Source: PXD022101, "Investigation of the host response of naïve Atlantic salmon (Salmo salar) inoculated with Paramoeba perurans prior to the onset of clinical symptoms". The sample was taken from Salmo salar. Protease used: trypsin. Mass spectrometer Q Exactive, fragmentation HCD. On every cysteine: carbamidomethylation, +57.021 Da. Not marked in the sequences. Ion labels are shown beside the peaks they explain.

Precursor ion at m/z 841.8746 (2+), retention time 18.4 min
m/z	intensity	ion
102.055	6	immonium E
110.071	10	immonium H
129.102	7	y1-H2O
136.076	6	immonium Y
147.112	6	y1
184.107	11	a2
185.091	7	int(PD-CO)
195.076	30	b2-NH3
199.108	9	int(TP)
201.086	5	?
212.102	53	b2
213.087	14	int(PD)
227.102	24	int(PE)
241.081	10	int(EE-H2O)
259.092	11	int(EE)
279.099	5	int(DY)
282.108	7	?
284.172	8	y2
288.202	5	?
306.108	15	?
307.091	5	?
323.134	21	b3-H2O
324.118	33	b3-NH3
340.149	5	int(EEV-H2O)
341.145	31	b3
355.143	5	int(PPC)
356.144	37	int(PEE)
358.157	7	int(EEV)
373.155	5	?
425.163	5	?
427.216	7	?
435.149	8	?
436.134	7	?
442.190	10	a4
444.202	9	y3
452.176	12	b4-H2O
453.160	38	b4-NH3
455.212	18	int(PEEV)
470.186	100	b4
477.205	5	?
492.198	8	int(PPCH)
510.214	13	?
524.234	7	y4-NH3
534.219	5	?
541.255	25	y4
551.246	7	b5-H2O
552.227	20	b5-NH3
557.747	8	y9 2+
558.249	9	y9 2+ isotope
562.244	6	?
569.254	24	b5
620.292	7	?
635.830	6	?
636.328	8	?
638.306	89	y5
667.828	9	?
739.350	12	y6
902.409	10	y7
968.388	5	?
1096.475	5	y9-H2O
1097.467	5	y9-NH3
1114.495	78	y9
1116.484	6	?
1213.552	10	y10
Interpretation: NPEEVPDYTPPCHK, 0.99
Precursor mass error: -3.5 ppm | Matched intensity: 86% | Backbone bonds with an ion: 11 of 13 | Protein's organism: Salmo salar